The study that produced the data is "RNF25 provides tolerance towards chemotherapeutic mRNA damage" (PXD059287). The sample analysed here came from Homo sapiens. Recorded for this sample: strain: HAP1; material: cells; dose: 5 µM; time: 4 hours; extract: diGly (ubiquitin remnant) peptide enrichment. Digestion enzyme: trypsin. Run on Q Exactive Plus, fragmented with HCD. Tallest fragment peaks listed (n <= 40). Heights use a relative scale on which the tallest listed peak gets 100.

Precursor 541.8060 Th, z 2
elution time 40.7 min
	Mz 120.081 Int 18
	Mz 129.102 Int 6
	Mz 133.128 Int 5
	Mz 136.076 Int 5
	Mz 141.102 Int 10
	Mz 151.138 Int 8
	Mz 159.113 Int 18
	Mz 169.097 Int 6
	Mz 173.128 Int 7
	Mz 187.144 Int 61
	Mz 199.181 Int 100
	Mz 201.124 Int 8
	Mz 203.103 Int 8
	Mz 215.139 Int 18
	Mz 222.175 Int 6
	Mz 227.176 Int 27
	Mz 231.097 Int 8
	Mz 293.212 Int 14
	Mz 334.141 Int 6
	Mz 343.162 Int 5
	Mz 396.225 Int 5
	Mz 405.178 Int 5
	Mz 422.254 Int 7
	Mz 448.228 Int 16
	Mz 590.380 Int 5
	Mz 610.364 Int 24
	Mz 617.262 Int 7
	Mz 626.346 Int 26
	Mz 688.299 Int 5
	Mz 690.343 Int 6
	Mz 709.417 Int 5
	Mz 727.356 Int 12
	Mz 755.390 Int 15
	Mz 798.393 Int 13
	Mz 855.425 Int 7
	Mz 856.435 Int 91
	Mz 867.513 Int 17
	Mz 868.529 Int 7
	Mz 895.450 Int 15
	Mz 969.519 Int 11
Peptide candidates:
#1 IITEGFEAAK(+4) (very high)
Mods: a SILAC label on K10
Molecular formula: C49H75[2H]4N11O16
Theoretical neutral mass: 1081.5957 Da
Intensity explained: 68%
Bond coverage: 8 of 9
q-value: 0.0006
From protein: T-complex protein 1 subunit zeta (CCT6A, P40227)
Protein positions: 118-127
Residues whose order the peaks leave open: G5-F6
Peak annotations: 120.081: immonium F, 133.128: y1-18, 151.138: y1, 187.144: int(IT-28), 199.181: a2, 203.103: int(TE-28), 215.139: int(IT), 222.175: y2, 227.176: b2, 231.097: int(TE), 293.212: y3, 334.141: int(EGF), 405.178: int(GFEA), 422.254: y4, 626.346: y6, 755.390: y7, 856.435: y8, 969.519: y9